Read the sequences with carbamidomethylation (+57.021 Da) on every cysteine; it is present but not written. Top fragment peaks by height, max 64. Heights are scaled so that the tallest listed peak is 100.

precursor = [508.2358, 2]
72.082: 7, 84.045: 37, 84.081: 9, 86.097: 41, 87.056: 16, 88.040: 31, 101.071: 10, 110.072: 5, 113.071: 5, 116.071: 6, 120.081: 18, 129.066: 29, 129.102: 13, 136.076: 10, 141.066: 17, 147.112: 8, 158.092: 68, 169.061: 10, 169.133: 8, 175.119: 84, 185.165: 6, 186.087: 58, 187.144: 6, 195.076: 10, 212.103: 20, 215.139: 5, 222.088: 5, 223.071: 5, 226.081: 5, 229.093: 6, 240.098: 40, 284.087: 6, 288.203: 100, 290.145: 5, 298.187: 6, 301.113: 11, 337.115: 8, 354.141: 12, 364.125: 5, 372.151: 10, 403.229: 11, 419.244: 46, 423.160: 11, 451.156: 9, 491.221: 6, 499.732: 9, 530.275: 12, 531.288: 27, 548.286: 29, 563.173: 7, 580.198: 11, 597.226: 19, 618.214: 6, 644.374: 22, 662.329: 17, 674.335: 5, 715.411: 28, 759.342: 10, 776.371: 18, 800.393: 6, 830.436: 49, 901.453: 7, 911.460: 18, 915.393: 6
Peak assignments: 175.12 y1 | 288.20 y2 | 419.24 y3 | 548.29 y4 | 662.33 y5 | 776.37 y6 | 240.10 b2 | 354.14 b3 | 597.23 b5 | 158.09 y1-NH3 | 530.28 y4-H2O | 759.34 y6-NH3 | 222.09 b2-H2O | 223.07 b2-NH3 | 337.12 b3-NH3 | 451.16 b4-NH3 | 580.20 b5-NH3 | 84.05 a1 | 212.10 a2 | 229.09 int(NN) | 86.10 imm(L/I) | 87.06 imm(N) | 101.07 imm(Q)
Plausible peptides:
1. [-17.0265]-QQNNEMLR: confident
Molecular formula: C40H66N14O15S | Bond coverage: 6 of 7 | From protein: Alpha-actinin, sarcomeric (PSYICH_LOCUS5733, A0A9P0CRR4) | Residues: 672-679 | Neutral mass: 1014.457 Da | Order not shown by the fragments: Q1-Q2
Probably co-isolated: NADALQDIR [z=2] - 186.09 b2 | 301.11 b3 | 372.15 b4 | 403.23 y3 | 531.29 y4 | 644.37 y5 | 715.41 y6 | 830.44 y7

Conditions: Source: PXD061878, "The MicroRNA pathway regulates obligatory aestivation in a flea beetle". The sample material stems from Psylliodes chrysocephalus. Sample conditions: material: whole body, adult females (pool of 4). Enzyme used for proteolysis: trypsin. Fragmentation was carried out by HCD, with Q Exactive as the instrument.